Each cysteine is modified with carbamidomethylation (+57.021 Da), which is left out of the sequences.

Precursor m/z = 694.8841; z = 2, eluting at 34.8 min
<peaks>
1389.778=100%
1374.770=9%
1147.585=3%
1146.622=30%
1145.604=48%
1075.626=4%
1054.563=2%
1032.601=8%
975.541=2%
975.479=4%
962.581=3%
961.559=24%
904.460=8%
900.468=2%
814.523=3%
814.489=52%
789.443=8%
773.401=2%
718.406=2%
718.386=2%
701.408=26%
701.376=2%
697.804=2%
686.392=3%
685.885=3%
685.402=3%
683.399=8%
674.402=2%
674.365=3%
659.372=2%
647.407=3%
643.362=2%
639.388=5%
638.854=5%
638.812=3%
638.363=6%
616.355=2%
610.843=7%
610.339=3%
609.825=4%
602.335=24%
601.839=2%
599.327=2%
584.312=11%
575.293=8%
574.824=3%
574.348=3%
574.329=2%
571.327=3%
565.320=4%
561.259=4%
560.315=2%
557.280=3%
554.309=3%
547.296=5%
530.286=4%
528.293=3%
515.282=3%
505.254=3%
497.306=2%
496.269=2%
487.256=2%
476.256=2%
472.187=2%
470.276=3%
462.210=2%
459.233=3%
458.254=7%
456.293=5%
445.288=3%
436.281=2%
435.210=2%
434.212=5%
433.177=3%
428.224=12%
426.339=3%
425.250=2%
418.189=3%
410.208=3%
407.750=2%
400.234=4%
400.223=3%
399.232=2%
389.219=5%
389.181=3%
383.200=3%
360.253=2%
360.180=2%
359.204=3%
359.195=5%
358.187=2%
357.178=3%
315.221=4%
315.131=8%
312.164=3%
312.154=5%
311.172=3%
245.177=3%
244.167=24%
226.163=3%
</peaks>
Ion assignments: 244.17: y2 | 315.13: GADA internal | 357.18: b4 | 359.20: y3 | 399.23: y7-NH3^2+ | 400.22: a5 | 407.75: y7^2+ | 410.21: b5-H2O | 428.22: b5 | 547.30: a6 | 557.28: b6-H2O | 565.32: y10-H2O^2+ | 575.29: b6 | 584.31: y5-H2O | 602.34: y5 | 609.83: y11^2+ | 683.40: y6-H2O | 685.89: precursor-H2O^2+ | 686.39: precursor-H2O^2+ isotope | 701.41: y6 | 814.49: y7 | 961.56: y8 | 1032.60: y9 | 1145.60: b11
Peptide matches:
1. LGADAFLVSRDPK, confident
Elemental formula: C62H101N17O19
Error: +5.5 ppm
Backbone bonds with an ion: 8 of 12
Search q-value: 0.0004

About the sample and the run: Material from Arabidopsis thaliana was analysed. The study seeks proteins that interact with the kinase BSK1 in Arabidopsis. Conditions of this sample: material: seedlings; time: 10 days; extract: anti-GFP immunoprecipitation. The protein sample was treated with trypsin for digestion. Which instrument and fragmentation? timsTOF Pro and CID.